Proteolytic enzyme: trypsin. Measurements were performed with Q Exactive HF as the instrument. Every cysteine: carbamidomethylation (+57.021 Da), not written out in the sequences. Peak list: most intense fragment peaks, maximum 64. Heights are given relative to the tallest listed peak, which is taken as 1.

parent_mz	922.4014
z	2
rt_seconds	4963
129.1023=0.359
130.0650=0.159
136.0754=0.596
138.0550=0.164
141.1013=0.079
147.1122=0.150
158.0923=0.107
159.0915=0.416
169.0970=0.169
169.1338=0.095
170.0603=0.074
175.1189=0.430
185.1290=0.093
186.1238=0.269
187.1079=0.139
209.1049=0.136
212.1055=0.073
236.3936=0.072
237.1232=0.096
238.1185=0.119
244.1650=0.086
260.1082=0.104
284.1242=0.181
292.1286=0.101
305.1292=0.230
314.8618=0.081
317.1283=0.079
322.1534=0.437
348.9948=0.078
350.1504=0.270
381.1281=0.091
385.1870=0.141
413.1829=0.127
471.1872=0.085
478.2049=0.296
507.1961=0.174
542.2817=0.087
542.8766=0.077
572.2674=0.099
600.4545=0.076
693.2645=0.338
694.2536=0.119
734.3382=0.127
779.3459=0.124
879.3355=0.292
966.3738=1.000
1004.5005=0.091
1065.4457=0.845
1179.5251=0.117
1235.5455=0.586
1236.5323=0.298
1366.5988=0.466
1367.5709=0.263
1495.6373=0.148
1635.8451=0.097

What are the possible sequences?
{"WYQMGIVSWGEGCDR": 0.99}

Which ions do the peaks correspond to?
y8 at 966.3738 | y9 at 1065.4457 | imm. Y at 136.0754 | y11 at 1235.5455 | y12 at 1366.5988 | a2 at 322.1534 | y1 at 175.1189 | imm. W at 159.0915 | y6 at 693.2645 | b3 at 478.2049 | y7 at 879.3355 | b2 at 350.1504 | y4 at 507.1961 | internal VS-H2O at 169.0970 | internal VS at 187.1079 | b6 at 779.3459 | y1-NH3 at 158.0923 | internal QM at 260.1082 | internal YQ at 292.1286 | internal QMG at 317.1283

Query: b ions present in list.
b2, b3 and b6.

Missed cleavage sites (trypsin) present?
It has none.